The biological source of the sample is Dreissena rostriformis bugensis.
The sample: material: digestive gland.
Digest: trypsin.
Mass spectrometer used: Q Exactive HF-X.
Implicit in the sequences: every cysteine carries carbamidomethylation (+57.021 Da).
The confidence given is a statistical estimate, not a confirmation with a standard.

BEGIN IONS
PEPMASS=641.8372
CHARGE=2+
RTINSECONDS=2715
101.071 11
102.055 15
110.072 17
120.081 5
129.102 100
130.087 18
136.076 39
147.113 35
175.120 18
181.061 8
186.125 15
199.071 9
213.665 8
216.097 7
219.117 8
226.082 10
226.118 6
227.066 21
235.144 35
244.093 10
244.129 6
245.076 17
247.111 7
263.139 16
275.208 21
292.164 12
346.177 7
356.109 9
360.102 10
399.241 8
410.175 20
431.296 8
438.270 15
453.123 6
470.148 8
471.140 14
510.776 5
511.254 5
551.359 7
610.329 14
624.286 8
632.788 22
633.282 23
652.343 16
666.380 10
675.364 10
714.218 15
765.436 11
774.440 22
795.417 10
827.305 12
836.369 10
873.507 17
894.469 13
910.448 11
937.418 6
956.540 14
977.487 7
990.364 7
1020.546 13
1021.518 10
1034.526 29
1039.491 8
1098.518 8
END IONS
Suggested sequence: YVM(ox)VVEDGKVK - 0.98
Modified residues: oxidation on M3; Mass error: -3.1 ppm; Bond coverage: 6 of 10; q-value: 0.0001; Protein match: Peroxiredoxin-5 (DPMN_086553, A0A9D4KR41); Residues: 157-167; Observed mass: 1281.660 Da
Interpreted peaks: 129.10 is y1-H2O | 136.08 is immonium Y | 235.14 is a2 | 147.11 is y1 | 774.44 is y7 | 410.18 is b3 | 130.09 is y1-NH3 | 873.51 is y8 | 263.14 is b2 | 102.06 is immonium E | 956.54 is y9-CH4SO | 1020.55 is y9 | 675.36 is y6 | 431.30 is y4 | 346.18 is b3-CH4SO | 510.78 is y9++